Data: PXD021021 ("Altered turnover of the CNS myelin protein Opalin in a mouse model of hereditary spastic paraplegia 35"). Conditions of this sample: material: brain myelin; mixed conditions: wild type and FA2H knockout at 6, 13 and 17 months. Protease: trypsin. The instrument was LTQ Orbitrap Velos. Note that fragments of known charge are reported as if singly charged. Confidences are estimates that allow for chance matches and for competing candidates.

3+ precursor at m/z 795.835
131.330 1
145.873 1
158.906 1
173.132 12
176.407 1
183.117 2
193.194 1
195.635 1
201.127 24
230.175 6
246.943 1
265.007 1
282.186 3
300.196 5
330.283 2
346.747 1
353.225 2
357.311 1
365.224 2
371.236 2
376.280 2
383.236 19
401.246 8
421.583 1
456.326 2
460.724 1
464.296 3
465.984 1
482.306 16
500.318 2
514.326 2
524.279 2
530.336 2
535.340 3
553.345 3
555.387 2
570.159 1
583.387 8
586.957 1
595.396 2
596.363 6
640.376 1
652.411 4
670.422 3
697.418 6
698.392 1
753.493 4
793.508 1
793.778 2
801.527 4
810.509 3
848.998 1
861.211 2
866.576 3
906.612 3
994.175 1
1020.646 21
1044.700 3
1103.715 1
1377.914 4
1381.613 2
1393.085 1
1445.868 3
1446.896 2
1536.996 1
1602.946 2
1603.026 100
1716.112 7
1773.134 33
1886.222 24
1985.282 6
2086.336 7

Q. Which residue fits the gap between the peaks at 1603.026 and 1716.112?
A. The gap amounts to 113.086; the matching residue is leucine or isoleucine (L/I) at residue mass 113.084.

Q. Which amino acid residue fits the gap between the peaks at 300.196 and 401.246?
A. A gap of 101.050 fits threonine (T), residue mass 101.048.

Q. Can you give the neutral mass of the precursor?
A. 2384.483 Da, calculated as (m/z − 1.00728) × 3.

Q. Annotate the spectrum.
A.
376.28 y1 +K(tmt)
596.36 y3 +GY
697.42 y4 +T
810.51 y5 +I
1020.65 y7 +PI
1377.91 y8 +K(tmt)
753.49 y9^2 +Q
1603.03 y10 +P
1716.11 y11 +I
1773.13 y12 +G
1886.22 y13 +L
1985.28 y14 +V
2086.34 y15 +T
201.13 b2 +SL
300.20 b3 +V
401.25 b4 +T
500.32 b5 +V
670.42 b7 +LG
793.51 y10-NH3^2
183.12 b2-H2O
282.19 b3-H2O
383.24 b4-H2O
482.31 b5-H2O
595.40 b6-H2O
652.41 b7-H2O
173.13 a2
371.24 int. TVLG
583.39 int. PQK(tmt)
906.61 int. PQK(tmt)PII
230.18 whole tag

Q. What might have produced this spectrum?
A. SLVTVLGIPQK(tmt)PIITGYK(tmt) (confidence 99%)